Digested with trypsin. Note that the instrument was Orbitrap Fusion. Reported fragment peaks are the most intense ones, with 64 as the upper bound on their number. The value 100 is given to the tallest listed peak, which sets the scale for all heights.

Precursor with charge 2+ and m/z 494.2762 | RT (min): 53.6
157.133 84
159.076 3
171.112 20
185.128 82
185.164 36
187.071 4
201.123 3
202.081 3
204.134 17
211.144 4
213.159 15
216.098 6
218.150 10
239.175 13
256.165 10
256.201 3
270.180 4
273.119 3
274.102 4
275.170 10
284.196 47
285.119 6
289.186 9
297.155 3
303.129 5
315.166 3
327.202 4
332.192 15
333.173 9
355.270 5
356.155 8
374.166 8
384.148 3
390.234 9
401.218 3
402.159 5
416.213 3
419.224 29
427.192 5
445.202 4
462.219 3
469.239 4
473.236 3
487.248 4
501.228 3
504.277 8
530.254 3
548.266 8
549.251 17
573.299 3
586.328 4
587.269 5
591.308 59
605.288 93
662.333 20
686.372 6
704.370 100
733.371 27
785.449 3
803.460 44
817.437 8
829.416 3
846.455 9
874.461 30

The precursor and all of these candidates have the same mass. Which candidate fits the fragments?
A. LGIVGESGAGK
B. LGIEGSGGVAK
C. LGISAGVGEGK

The answer is A.

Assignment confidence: confident
Assignments:
  159.08 int(GE-CO)
  171.11 b2
  185.16 int(IV-CO)
  187.07 int(GE)
  204.13 y2
  213.16 int(IV)
  216.10 int(SGA)
  256.20 a3
  270.18 int(GIV)
  273.12 int(SGAG)
  274.10 int(GES)
  275.17 y3
  284.20 b3
  315.17 y4-NH3
  332.19 y4
  401.22 y5-H2O
  419.22 y5
  530.25 y6-H2O
  548.27 y6
  605.29 y7
  817.44 y9
  874.46 y10
Probable co-eluting peptide: AALALSEGEK/2 at m/z 494.77, with b3 256.17, b4 327.20, y3 333.17, y4 462.22, y5 549.25, y6 662.33, y7 733.37, y8 846.46